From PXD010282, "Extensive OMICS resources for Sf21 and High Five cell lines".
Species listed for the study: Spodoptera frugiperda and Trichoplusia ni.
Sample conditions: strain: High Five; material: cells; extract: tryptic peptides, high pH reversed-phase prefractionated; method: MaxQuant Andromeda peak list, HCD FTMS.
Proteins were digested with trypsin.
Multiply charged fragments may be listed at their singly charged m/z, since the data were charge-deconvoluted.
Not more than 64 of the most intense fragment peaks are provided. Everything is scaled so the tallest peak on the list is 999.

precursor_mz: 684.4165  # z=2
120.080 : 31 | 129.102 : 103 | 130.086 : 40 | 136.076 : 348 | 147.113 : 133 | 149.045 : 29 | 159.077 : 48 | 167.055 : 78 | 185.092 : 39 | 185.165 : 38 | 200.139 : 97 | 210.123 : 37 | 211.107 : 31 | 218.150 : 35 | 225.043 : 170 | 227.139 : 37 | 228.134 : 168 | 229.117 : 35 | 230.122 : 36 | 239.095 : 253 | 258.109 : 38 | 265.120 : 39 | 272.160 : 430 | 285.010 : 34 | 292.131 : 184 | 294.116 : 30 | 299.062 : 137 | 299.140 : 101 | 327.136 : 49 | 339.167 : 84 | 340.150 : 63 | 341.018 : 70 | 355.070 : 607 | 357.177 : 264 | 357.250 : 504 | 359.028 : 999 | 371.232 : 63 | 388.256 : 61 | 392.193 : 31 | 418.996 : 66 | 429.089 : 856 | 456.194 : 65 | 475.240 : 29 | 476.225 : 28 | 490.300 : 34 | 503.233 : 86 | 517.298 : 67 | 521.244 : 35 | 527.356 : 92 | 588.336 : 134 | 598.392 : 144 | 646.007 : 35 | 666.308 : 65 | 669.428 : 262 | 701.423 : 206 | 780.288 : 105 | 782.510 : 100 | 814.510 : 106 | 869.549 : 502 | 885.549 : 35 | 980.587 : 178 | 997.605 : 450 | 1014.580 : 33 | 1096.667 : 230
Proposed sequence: SAIVQSIAAGLPLK
Estimated probability: 99%
Modified residues: none
Chemical formula: C62H110N16O18
Calculated monoisotopic mass: 1366.8184 Da
Mass error: +0.0 ppm
Matched intensity: 35%
Bond coverage: 10 of 13
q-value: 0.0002
Taxon: Trichoplusia ni
Annotation: y1-H2O = 129.102, y1-NH3 = 130.086, y1 = 147.113, b2 = 159.077, b3 = 272.160, y3 = 357.250, b4 = 371.232, y10-H2O(2+) = 490.300, y5 = 527.356, y6 = 598.392, y7 = 669.428, y8 = 782.510, y9 = 869.549, y10-NH3 = 980.587, y10 = 997.605, y11 = 1096.667